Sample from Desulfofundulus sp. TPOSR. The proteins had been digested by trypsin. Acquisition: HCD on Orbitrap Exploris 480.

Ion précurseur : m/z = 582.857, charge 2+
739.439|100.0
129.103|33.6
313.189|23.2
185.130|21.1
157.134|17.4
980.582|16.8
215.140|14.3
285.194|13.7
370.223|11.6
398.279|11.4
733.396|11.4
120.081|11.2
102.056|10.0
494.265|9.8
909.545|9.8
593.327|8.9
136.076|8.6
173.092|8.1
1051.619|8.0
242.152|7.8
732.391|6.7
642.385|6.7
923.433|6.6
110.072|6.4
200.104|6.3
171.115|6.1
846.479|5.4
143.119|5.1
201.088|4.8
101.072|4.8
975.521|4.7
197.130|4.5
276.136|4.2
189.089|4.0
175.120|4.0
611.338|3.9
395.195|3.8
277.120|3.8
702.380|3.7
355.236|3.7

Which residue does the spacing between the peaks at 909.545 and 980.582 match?
The peaks are 71.037 apart, matching alanine (A) with residue mass 71.037.

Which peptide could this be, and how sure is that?
LAAGLPPEAVVK
Estimated confidence: near certain, 99%
Other contenders: none

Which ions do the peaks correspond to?
102.056 -> imm E, 129.103 -> y1-H2O, 143.119 -> int GL-CO, 157.134 -> a2, 171.115 -> int GL, 173.092 -> int EA-CO, 185.130 -> b2, 200.104 -> int AAG, 201.088 -> int EA, 242.152 -> int AGL, 285.194 -> a4, 313.189 -> b4, 370.223 -> y7++, 395.195 -> int PPEA, 398.279 -> y4-H2O, 494.265 -> int PPEAV, 642.385 -> y6, 739.439 -> y7, 909.545 -> y9, 980.582 -> y10, 1051.619 -> y11

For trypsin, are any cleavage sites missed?
No missed sites.